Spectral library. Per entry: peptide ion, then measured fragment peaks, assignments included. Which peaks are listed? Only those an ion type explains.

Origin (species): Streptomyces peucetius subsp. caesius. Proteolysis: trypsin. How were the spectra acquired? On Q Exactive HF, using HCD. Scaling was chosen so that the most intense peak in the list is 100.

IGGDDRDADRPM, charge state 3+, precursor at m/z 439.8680
112.087 7 immonium R-NH3
143.118 9 a2
171.113 12 b2
247.111 24 y2
403.212 16 y3
430.705 20 y7++
479.704 11 y8-NH3++
488.221 48 y8++
574.241 10 y10++
589.275 7 y5
602.755 100 y11++
704.300 5 y6
Probability: 99%